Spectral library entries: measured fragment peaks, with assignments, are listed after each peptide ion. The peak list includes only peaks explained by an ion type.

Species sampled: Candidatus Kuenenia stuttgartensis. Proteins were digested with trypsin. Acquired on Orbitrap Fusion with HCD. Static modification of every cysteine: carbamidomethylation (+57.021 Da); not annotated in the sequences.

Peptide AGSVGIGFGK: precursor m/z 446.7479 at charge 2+
pk 578.333 100 = y6
pk 408.226 46 = y4
pk 204.136 30 = y2
pk 351.205 17 = y3
pk 677.402 17 = y7
pk 120.082 17 = imm(F)
pk 216.099 16 = b3
pk 198.089 15 = b3-H2O
pk 521.311 15 = y5
pk 129.067 13 = b2
pk 129.103 13 = y1-H2O
pk 821.457 13 = y9
pk 764.435 11 = y8
pk 143.119 9 = GI-CO internal
pk 186.125 8 = y2-H2O
pk 228.136 7 = GIG internal
pk 147.114 7 = y1
pk 187.109 6 = y2-NH3
pk 297.157 5 = b4-H2O
pk 171.114 5 = GI internal
pk 402.227 5 = y9-H2O 2+
pk 130.087 3 = y1-NH3
Estimated confidence: confident

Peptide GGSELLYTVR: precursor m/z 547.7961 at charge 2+
pk 651.387 100 = y5
pk 538.302 84 = y4
pk 764.472 65 = y6
pk 375.237 23 = y3
pk 313.116 22 = b4-H2O
pk 893.515 14 = y7
pk 426.201 13 = b5-H2O
pk 175.120 12 = y1
pk 217.083 10 = SE internal
pk 199.073 9 = SE-H2O internal
pk 202.084 9 = b3
pk 184.073 9 = b3-H2O
pk 416.217 8 = a5
pk 331.127 8 = b4
pk 444.212 7 = b5
pk 274.189 7 = y2
pk 312.157 7 = SEL-H2O internal
pk 330.168 6 = SEL internal
pk 521.275 5 = y4-NH3
pk 875.505 4 = y7-H2O
pk 189.088 4 = SE-CO internal
pk 980.547 3 = y8
pk 303.132 3 = a4
pk 520.291 3 = y4-H2O
pk 358.211 3 = y3-NH3
pk 136.077 3 = imm(Y)
pk 257.163 3 = y2-NH3
pk 174.089 3 = a3
pk 243.135 3 = EL internal
Estimated confidence: confident

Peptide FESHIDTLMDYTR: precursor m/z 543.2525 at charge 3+
pk 685.301 100 = y5
pk 554.260 91 = y4
pk 120.082 75 = imm(F)
pk 439.232 52 = y3
pk 136.077 42 = imm(Y)
pk 830.373 28 = b7
pk 812.362 27 = b7-H2O
pk 175.120 20 = y1
pk 729.325 14 = b6
pk 943.456 13 = b8
Estimated confidence: confident

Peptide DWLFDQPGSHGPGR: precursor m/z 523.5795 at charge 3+
pk 764.384 100 = y8
pk 274.120 68 = a2
pk 302.115 53 = b2
pk 382.696 39 = y8 2+
pk 438.211 26 = y9-NH3 2+
pk 284.105 20 = b2-H2O
pk 386.217 19 = y4
pk 120.082 18 = imm(F)
pk 233.166 18 = LF-CO internal
pk 437.720 18 = y9-H2O 2+
pk 577.774 16 = y11 2+
pk 667.331 13 = y7
pk 1007.472 12 = y10
pk 634.316 11 = y12 2+
pk 261.161 11 = LF internal
pk 504.238 8 = y10 2+
pk 244.094 7 = DQ internal
pk 376.189 7 = LFD internal
pk 263.104 7 = FD internal
pk 892.443 6 = y9
pk 329.195 6 = y3
pk 391.163 6 = FDQ internal
pk 875.416 6 = y9-NH3
Estimated confidence: confident